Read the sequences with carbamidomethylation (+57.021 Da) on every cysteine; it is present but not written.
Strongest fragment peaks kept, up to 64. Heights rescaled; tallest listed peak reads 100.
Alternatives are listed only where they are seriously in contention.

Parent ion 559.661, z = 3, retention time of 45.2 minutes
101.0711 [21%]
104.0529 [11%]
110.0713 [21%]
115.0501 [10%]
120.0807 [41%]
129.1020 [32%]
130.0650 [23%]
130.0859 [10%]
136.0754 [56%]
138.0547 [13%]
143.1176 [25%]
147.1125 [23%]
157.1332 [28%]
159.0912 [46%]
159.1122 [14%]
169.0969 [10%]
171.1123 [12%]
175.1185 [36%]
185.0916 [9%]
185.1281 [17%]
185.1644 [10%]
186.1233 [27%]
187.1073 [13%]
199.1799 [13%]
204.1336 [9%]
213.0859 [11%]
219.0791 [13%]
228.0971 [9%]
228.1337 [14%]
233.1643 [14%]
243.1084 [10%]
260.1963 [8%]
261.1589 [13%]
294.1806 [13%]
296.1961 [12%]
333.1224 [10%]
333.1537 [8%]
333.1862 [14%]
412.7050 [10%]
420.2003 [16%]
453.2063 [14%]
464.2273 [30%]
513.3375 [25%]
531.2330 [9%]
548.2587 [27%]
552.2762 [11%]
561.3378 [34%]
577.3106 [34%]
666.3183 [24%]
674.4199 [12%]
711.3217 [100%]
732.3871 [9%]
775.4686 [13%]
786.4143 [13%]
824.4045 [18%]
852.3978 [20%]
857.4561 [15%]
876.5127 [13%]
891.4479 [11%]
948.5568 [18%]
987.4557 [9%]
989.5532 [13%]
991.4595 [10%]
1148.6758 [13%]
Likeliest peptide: LAGTSVTVNALHPGIVK
ID confidence: high, 90%
Other possibilities: nothing close
Modified residues: none
Molecular formula: C75H129N21O22
Calculated mass: 1675.9621 Da
Intensity explained: 16%
Bond coverage: 5 of 16
Order not shown by the fragments: L1-A2, G3-V6, T7-V8, N9-H12, P13-V16
Matched peaks: [(110.0713, "H immonium"), (129.1020, "y1-H2O"), (130.0859, "y1-NH3"), (147.1125, "y1"), (157.1332, "a2"), (185.1281, "b2"), (513.3375, "y5"), (948.5568, "y9"), (1148.6758, "y11")]
Apparently also in the isolation window: VSEHVNWIYQNMR [z=3] - y1 175.1185, b2 187.1073, y3 420.2003, b4 453.2063, y4 548.2587, b5 552.2762, b6 666.3183, y5 711.3217, y6 824.4045, b7 852.3978

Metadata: Material from Actinia fragacea was analysed. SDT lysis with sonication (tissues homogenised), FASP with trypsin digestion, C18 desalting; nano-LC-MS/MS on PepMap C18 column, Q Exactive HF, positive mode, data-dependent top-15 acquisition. Conditions of this sample: material: nematocysts; extract: SDT buffer protein extract, trypsin digest. Proteins were digested with trypsin. Instrument used: Q Exactive HF.